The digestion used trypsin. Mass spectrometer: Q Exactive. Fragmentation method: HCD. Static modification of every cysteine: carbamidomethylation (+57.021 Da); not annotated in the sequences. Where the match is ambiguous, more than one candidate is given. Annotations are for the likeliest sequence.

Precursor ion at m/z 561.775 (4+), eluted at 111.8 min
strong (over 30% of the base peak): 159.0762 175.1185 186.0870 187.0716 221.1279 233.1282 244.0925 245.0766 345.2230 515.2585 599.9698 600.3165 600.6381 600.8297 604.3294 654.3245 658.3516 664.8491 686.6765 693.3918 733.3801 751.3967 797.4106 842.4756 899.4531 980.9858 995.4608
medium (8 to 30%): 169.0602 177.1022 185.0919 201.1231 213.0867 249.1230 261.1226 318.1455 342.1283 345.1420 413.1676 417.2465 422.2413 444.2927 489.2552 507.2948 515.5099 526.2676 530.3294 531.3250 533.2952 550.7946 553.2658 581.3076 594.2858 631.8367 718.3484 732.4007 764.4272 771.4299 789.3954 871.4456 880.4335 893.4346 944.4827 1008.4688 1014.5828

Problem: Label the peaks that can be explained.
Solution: 175.1185 (y1); 345.2230 (y3); 444.2927 (y4); 531.3250 (y5); 732.4007 (y7); 944.4827 (y9); 550.7946 (y10²⁺); 664.8491 (y12²⁺); 733.3801 (y13²⁺); 489.2552 (y13³⁺); 797.4106 (y14²⁺); 899.4531 (y16²⁺); 599.9698 (y16³⁺); 980.9858 (y17²⁺); 654.3245 (y17³⁺); 686.6765 (y18³⁺); 515.2585 (y18⁴⁺); 187.0716 (b2); 169.0602 (b2-H2O); 159.0762 (a2); 185.0919 (int. DP-CO); 213.0867 (int. DP); 233.1282 (int. PY-CO); 261.1226 (int. PY); 318.1455 (int. PYG); 515.5099 (y18⁴⁺ iso1)

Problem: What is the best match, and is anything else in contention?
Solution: ADPYGFQHEVRPDNSSVVAR
Posterior probability: 0.99
Apparently also in the isolation window: ETEAYILER (2+), giving 417.2465 (y3); 530.3294 (y4); 693.3918 (y5); 764.4272 (y6)